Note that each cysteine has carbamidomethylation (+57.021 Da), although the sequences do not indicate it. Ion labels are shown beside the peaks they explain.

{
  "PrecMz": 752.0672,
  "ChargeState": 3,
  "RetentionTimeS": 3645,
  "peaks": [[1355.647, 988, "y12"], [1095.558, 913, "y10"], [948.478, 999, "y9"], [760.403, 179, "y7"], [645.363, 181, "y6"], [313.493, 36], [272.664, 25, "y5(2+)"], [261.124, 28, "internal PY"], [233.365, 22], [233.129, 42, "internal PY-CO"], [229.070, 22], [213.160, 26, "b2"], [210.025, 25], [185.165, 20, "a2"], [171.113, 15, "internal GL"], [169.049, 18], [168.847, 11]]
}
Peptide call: IVIFGAGAGLPYFSTDTVAAQR
Probability correct: 90%
Calculated monoisotopic mass: 2253.1794 Da | Cleavages seen: 7 of 21 | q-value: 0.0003 | Protein's organism: Clavibacter nebraskensis

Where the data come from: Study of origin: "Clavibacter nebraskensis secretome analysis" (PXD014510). Taxonomy: Clavibacter nebraskensis NCPPB 2581. Conditions of this sample: material: bacterial secretome; strain: DOAB232 (weakly aggressive); medium: tomato xylem sap (non-host). Proteolysis: trypsin. Instrument | Q Exactive.